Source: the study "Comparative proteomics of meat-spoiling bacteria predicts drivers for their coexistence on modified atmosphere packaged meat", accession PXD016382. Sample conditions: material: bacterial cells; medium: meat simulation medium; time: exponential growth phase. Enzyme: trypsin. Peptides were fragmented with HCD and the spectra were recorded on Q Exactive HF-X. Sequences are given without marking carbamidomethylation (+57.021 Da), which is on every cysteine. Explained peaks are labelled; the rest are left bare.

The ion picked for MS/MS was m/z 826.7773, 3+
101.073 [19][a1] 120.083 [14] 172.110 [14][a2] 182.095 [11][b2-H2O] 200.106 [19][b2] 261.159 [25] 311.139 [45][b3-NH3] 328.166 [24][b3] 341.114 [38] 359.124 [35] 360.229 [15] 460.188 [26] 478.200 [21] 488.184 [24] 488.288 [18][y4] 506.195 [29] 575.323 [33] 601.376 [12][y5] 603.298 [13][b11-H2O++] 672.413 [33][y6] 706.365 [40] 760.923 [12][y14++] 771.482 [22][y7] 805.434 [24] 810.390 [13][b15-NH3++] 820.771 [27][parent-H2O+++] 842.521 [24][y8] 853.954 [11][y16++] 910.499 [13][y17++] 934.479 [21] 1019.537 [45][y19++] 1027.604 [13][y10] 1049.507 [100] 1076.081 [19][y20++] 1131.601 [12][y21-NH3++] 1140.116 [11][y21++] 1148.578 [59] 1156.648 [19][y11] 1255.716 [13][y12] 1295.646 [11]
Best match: QAQISMLGEHQVENAAVALEALR (99%)
Mods: none; Error: +16.3 ppm; Matched intensity: 47%; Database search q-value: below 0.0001; Precursor neutral mass: 2477.310 Da; Residues the ladder does not order: Q1-A2, S5-M6, G8-E9, H10-Q11, N14-A15, E20-R23
Probably mixed in: EDNFVDEVMSQVNK (2+, m/z 827.39): y2 261.159, b3 359.124, y3 360.229, b4 506.195, y5 575.323, y6 706.365, y7 805.434, y8 934.479, y9 1049.507, y10 1148.578, y11 1295.646